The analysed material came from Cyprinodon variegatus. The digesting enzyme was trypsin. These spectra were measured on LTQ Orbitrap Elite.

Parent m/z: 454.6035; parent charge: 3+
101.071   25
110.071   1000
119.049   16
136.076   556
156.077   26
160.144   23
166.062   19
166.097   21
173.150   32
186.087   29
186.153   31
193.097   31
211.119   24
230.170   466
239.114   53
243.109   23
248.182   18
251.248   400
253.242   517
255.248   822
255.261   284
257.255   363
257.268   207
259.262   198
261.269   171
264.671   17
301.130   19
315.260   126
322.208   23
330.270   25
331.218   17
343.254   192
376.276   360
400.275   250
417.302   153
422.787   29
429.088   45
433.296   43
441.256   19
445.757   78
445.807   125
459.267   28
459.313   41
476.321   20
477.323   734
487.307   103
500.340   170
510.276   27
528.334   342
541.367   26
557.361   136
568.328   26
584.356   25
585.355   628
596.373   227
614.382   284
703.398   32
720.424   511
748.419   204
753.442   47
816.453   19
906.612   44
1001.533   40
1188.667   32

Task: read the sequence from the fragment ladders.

From precursor m/z 454.6035 and charge 3+, the neutral mass comes to 1360.789 Da.

y series, C-terminal residue first, counted from water plus a proton (19.018):
y1 376.276: +357.258 = K(+229.16)
y2 477.323: +101.047 = T
y3 614.382: +137.059 = H
Subtracting the last y ion from MH+: 747.41 = a stretch of undetermined residues

b series, read from the N-terminus, beginning at a proton (1.007):
b1 343.254: +342.247 = L/I with the terminal +229.16
b2 400.275: +57.021 = G
b3 528.334: +128.059 = Q
b4 585.355: +57.021 = G
b5 748.419: +163.064 = Y
Taking water and the last b ion from MH+ leaves 595.37 = a stretch of undetermined residues

Matched peptide: [TMT6plex]-IGQGYHTK[TMT6plex]. Calculated mass: 1360.787 Da. Telling L from I takes more than these masses.

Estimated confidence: confident
Peak annotations: imm(Q) = 101.071, imm(H) = 110.071, imm(Y) = 136.076, internal GQ = 186.087, internal HT-CO = 211.119, whole tag = 230.170, internal HT = 239.114, internal GQG = 243.109, internal YH = 301.130, a1+ = 315.260, b1+ = 343.254, y1+ = 376.276, b2+ = 400.275, y2-H2O+ = 459.313, y2+ = 477.323, a3+ = 500.340, y7++ = 510.276, b3+ = 528.334, a4+ = 557.361, b4-NH3+ = 568.328, b4+ = 585.355, y3-H2O+ = 596.373, y3+ = 614.382, a5+ = 720.424, b5+ = 748.419, y5-H2O+ = 816.453, y7-H2O+ = 1001.533